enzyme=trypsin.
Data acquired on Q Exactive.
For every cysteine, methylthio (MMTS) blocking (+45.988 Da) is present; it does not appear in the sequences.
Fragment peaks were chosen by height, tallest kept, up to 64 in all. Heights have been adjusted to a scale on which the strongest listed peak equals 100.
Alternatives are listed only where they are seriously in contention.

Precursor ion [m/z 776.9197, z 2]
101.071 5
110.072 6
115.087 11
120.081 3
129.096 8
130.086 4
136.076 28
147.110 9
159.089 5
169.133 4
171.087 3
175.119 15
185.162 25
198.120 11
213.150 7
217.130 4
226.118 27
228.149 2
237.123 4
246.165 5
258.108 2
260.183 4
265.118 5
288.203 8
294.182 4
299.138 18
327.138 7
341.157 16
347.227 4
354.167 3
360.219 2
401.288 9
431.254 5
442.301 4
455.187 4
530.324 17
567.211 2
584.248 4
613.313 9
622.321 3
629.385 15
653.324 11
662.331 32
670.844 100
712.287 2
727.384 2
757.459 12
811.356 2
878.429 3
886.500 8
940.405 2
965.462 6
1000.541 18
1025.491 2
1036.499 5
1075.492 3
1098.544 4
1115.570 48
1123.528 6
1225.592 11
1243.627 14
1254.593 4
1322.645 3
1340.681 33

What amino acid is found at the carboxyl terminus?
Arginine, R.

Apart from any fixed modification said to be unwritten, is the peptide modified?
No.

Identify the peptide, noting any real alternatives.
VIPQDNEQVEIIR - almost certain, 99%

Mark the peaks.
[(670.844, "y11++"), (1115.570, "y9"), (1340.681, "y11"), (662.331, "y11-NH3++"), (226.118, "int(PQ)"), (1000.541, "y8"), (175.119, "y1"), (1243.627, "y10"), (757.459, "y6"), (401.288, "y3"), (613.313, "y10-H2O++"), (886.500, "y7"), (288.203, "y2"), (101.071, "imm Q"), (455.187, "int(PQDN)"), (1098.544, "y9-NH3"), (622.321, "y10++"), (712.287, "int(PQDNEQ)"), (258.108, "int(EQ)"), (727.384, "y12++")]
Another precursor seems to contribute: YYTSASGDEMVSLK, 2+, precursor 775.86. Ions: y3 347.227, y8 878.429, y9 965.462, y10 1036.499, y11 1123.528